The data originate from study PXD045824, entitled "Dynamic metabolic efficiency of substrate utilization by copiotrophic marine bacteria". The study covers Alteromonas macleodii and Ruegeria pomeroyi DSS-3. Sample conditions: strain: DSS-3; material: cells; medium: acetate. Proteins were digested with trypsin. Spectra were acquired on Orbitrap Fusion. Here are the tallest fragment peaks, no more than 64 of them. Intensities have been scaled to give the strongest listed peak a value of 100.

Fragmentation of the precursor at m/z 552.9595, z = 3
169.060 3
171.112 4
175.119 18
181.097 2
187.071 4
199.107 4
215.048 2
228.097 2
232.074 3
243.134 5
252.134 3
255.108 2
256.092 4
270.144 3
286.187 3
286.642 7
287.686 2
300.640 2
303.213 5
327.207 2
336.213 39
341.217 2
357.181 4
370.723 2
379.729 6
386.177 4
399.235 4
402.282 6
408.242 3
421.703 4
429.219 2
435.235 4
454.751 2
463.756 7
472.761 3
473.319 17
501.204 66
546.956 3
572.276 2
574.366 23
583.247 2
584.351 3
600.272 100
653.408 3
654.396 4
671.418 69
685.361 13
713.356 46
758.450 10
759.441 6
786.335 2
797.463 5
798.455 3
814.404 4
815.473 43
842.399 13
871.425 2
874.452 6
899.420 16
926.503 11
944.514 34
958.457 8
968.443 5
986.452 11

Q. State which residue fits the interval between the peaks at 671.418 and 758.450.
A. A gap of 87.032 fits serine (S), residue mass 87.032.

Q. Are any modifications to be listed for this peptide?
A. No modification to report.

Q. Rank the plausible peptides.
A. DRGGDVIEGSPTAVKR, probability 0.99

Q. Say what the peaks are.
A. 169.060 -> int. EG-H2O, 171.112 -> int. AV, 175.119 -> y(1), 181.097 -> int. PT-H2O, 187.071 -> int. EG, 199.107 -> int. PT, 243.134 -> int. IE, 252.134 -> int. PTA-H2O, 255.108 -> b(2)-NH3, 270.144 -> int. PTA, 286.187 -> y(2)-NH3, 287.686 -> y(5)²⁺, 300.640 -> b(6)²⁺, 303.213 -> y(2), 327.207 -> y(6)-H2O²⁺, 336.213 -> y(6)²⁺, 357.181 -> b(7)²⁺, 370.723 -> y(7)-H2O²⁺, 379.729 -> y(7)²⁺, 386.177 -> b(4), 399.235 -> y(8)-H2O²⁺, 402.282 -> y(3), 408.242 -> y(8)²⁺, 421.703 -> b(8)²⁺, 463.756 -> y(9)-H2O²⁺, 472.761 -> y(9)²⁺, 473.319 -> y(4), 501.204 -> b(5), 546.956 -> prec-H2O³⁺, 572.276 -> a(6), 574.366 -> y(5), 583.247 -> b(6)-NH3, 600.272 -> b(6), 653.408 -> y(6)-H2O, 654.396 -> y(6)-NH3, 671.418 -> y(6), 685.361 -> a(7), 713.356 -> b(7), 758.450 -> y(7), 797.463 -> y(8)-H2O, 814.404 -> a(8), 815.473 -> y(8), 842.399 -> b(8), 871.425 -> a(9), 899.420 -> b(9), 926.503 -> y(9)-H2O, 944.514 -> y(9), 958.457 -> a(10), 968.443 -> b(10)-H2O, 986.452 -> b(10)

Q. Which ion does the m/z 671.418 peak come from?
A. m/z 671.418 is labelled y(6), which refers to the last 6 residues (PTAVKR), charge 1+.